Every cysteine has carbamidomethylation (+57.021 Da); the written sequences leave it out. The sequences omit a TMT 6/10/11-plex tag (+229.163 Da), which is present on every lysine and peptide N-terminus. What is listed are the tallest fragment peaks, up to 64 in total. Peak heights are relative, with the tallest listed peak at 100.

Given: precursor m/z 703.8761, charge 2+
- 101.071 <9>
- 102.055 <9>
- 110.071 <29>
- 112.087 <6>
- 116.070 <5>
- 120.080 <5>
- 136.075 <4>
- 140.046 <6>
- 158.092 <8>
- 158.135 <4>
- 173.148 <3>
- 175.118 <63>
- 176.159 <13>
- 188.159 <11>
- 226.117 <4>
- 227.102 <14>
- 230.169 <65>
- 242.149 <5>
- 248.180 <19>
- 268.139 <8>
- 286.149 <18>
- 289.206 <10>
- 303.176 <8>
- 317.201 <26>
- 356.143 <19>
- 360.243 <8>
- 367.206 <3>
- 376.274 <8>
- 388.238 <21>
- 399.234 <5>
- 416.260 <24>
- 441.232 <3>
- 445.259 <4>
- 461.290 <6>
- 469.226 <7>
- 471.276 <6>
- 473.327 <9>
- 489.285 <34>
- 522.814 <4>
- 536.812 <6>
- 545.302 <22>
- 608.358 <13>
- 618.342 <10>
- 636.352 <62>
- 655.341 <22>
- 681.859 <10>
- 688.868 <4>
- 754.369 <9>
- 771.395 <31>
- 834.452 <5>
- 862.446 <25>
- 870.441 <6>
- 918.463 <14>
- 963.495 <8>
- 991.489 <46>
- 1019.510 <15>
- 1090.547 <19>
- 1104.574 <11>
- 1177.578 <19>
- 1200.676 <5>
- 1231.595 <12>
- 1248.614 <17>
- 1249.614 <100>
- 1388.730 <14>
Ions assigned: 175.12 -> y1 +R, 303.18 -> y2 +Q, 416.26 -> y3 +I, 545.30 -> y4 +E, 771.40 -> y6 +PE, 918.46 -> y7 +F, 1019.51 -> y8 +T, 1090.55 -> y9 +A, 317.20 -> b1 +S, 388.24 -> b2 +A, 489.29 -> b3 +T, 636.35 -> b4 +F, 862.45 -> b6 +PE, 991.49 -> b7 +E, 1104.57 -> b8 +I, 158.09 -> y1-NH3, 286.15 -> y2-NH3, 399.23 -> y3-NH3, 754.37 -> y6-NH3, 471.28 -> b3-H2O, 618.34 -> b4-H2O, 289.21 -> a1, 360.24 -> a2, 461.29 -> a3, 608.36 -> a4, 834.45 -> a6, 963.50 -> a7, 227.10 -> internal-PE, 242.15 -> internal-IQ, 356.14 -> internal-PEE, 469.23 -> internal-PEEI, 101.07 -> Q immonium, 102.06 -> E immonium, 112.09 -> R-NH3 immonium, 120.08 -> F immonium, 230.17 -> cleaved tag
Plausible peptides:
#1 SATFPEEIQR	confident
Modified residues: only the fixed ones; Calculated monoisotopic mass: 1405.7404 Da; Explained intensity: 65%; Backbone bonds with an ion: 8 of 9; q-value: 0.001; Measured neutral mass: 1405.738 Da; Cleavage: one end was not made by the enzyme; Order not fixed by the main ion series: P5-E6

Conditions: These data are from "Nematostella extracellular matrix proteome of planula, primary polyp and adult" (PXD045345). Sampled organism(s): Nematostella vectensis. Enzymatic digestion was performed using trypsin. Acquisition was done on Q Exactive.